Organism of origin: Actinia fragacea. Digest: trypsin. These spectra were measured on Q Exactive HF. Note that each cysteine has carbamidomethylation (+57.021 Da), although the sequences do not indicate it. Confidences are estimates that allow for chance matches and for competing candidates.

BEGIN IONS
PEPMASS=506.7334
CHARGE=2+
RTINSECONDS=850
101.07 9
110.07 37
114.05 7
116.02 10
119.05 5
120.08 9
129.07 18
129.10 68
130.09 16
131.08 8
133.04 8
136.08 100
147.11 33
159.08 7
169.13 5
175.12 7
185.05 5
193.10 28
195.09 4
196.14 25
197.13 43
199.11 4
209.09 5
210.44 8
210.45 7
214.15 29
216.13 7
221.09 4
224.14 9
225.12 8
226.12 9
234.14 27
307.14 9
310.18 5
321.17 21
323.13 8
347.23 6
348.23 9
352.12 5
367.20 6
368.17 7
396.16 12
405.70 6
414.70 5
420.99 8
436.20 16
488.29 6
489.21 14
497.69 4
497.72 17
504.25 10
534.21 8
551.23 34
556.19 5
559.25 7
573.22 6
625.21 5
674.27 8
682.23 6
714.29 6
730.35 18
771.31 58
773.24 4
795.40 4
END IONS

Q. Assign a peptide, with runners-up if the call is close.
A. QIGYDDSSK (prob. 0.99)

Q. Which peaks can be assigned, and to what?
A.
a1+: 101.07
y1-H2O+: 129.10
y1-NH3+: 130.09
Y immonium: 136.08
y1+: 147.11
internal GY-CO: 193.10
a2+: 214.15
y2-H2O+: 216.13
internal GY: 221.09
b2-H2O+: 224.14
b2-NH3+: 225.12
y2+: 234.14
y3+: 321.17
y4+: 436.20
p-H2O++: 497.72
y5-NH3+: 534.21
y5+: 551.23
b5-H2O+: 559.25
b6-H2O+: 674.27
y6+: 714.29
y7+: 771.31